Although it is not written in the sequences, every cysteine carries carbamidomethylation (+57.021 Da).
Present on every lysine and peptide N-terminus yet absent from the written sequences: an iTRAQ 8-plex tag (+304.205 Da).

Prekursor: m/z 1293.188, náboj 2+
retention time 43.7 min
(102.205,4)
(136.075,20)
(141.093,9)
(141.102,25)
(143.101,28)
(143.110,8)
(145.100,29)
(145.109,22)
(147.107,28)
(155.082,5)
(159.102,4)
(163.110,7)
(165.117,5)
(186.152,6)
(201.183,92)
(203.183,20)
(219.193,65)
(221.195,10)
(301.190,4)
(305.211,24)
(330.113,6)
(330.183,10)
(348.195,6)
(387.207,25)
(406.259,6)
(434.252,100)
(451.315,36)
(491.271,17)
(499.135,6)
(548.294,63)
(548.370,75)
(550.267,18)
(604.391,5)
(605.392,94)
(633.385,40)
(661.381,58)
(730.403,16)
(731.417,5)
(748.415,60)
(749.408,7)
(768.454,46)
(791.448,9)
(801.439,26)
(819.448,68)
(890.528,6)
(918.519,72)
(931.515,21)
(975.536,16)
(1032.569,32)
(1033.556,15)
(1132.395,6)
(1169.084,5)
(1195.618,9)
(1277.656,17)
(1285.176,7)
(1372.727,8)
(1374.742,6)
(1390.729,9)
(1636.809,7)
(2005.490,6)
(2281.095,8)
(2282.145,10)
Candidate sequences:
  EGGISAVGGTGSIYTYYGPK (high)
Modifications: only the fixed ones; Matched intensity: 64%; Bonds covered: 16 of 19; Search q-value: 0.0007; Protein: DUF6815 domain-containing protein (PCOR1329_LOCUS20026, A0ABN9REF9); Neutral mass: 2584.361 Da; Residues whose order the peaks leave open: T10-S12, Y14-T15
Marked peaks: 136.075 is Y immonium | 155.082 is internal-GP | 305.211 is cleaved tag | 406.259 is a1 | 434.252 is b1 | 451.315 is y1 | 491.271 is b2 | 548.294 is b3 | 548.370 is y2 | 605.392 is y3 | 633.385 is a4 | 661.381 is b4 | 730.403 is b5-H2O | 748.415 is b5 | 768.454 is y4 | 791.448 is a6 | 801.439 is b6-H2O | 819.448 is b6 | 918.519 is b7 | 931.515 is y5 | 975.536 is b8 | 1032.569 is b9 | 1195.618 is y7 | 1277.656 is b12 | 1372.727 is b13-H2O | 1390.729 is b13

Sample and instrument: The sample analysed here came from Prorocentrum donghaiense. Conditions of this sample: material: cells; medium: K medium in filtered seawater (30 psu); itraq mix: 19, 22, 25 and 28 °C, two biological replicates each. Enzyme: trypsin. Tandem mass spectra were obtained on Q Exactive by means of HCD fragmentation.